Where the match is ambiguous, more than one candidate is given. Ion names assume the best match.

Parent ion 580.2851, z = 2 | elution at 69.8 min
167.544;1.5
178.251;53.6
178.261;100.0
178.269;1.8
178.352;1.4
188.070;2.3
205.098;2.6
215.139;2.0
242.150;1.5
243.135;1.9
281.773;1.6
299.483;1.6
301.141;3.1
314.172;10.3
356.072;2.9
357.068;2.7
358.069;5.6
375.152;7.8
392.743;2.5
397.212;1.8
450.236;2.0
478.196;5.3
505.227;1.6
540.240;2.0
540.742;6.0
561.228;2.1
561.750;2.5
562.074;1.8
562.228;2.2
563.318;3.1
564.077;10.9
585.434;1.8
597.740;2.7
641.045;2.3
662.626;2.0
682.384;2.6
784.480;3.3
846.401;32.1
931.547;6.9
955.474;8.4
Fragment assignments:
- y1+ +W, 205.10
- y4+ +GSE, 478.20
- y8+, 846.40
- b2+ +EI, 243.14
- b3+ +A, 314.17
- b7+, 682.38
- b10+ +GSE, 955.47
- y5-H2O+, 561.23
- b5-H2O+, 450.24
- b6-H2O+, 563.32
- a2+, 215.14
- TGSE internal, 375.15
Call: EIAPGLTGSEW
Probability correct: 0.90
Chemical formula: C52H78N12O18 | Theoretical neutral mass: 1158.5557 Da | Intensity explained: 26% | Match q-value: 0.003 | Taxon: Homo sapiens

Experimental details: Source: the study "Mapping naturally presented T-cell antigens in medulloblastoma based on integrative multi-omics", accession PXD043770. Sample source (organism): Homo sapiens. No protease digestion was performed before the peptides were measured. The spectra come from Orbitrap Fusion Lumos, and fragmentation was by CID.